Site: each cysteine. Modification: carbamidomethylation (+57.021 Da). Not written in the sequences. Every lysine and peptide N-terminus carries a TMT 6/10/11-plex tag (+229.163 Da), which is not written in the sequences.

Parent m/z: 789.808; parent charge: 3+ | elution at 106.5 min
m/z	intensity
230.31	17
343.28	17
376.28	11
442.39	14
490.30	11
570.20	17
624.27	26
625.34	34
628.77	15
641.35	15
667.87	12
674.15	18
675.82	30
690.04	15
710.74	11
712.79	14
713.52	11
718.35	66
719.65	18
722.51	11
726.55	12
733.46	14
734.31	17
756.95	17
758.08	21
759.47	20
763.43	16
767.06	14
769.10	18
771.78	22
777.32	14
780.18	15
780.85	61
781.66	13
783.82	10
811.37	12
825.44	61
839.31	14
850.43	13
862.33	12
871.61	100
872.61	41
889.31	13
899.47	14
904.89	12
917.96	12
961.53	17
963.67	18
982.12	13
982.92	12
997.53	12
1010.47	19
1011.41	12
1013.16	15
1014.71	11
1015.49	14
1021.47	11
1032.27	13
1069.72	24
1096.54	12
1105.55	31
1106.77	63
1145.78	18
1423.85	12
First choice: LVQAFTQGAFKPSSAK (prob. 99%)
PTMs: only the fixed ones | Theoretical neutral mass: 2366.3931 Da | Matched intensity: 38% | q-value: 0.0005 | Protein match: ZZ-type domain-containing protein (PAPYR_4096, A0ABQ8UQT6) | Position in protein: 75-90 | Order taken from the database: F5-T6, Q7-A9, F10-K11, P12-S13
Peaks accounted for:
230.31	17	unknown
343.28	17	b1
376.28	11	y1
442.39	14	b2
490.30	11	unknown
570.20	17	b3
624.27	26	unknown
625.34	34	unknown
628.77	15	unknown
641.35	15	b4
667.87	12	unknown
674.15	18	unknown
675.82	30	y9(2+) or y15(3+)
690.04	15	unknown
710.74	11	unknown
712.79	14	unknown
713.52	11	unknown
718.35	66	y5
719.65	18	unknown
722.51	11	unknown
726.55	12	unknown
733.46	14	unknown
734.31	17	unknown
756.95	17	unknown
758.08	21	unknown
759.47	20	unknown
763.43	16	unknown
767.06	14	unknown
769.10	18	unknown
771.78	22	unknown
777.32	14	unknown
780.18	15	unknown
780.85	61	unknown
781.66	13	unknown
783.82	10	p-18(3+)
811.37	12	unknown
825.44	61	b11(2+)
839.31	14	unknown
850.43	13	unknown
862.33	12	unknown
871.61	100	b6-18
872.61	41	b6-18 13C
889.31	13	b6
899.47	14	y13(2+)
904.89	12	unknown
917.96	12	b13(2+)
961.53	17	b14(2+)
963.67	18	y14(2+)
982.12	13	unknown
982.92	12	unknown
997.53	12	unknown
1010.47	19	unknown
1011.41	12	unknown
1013.16	15	y15(2+)
1014.71	11	unknown
1015.49	14	unknown
1021.47	11	unknown
1032.27	13	unknown
1069.72	24	unknown
1096.54	12	unknown
1105.55	31	unknown
1106.77	63	unknown
1145.78	18	b9
1423.85	12	unknown

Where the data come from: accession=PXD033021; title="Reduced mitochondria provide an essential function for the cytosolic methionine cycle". This one is from Paratrimastix pyriformis. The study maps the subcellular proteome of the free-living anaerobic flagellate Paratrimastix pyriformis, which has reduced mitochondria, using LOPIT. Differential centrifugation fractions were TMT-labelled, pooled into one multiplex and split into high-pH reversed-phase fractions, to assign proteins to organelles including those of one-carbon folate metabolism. Conditions of this sample: material: cells; tmt channels: differential centrifugation subcellular fractions (LOPIT). For digestion, trypsin was used. Instrument: Orbitrap Fusion; fragmentation: CID. Expect fragment mass errors of up to 0.5 m/z.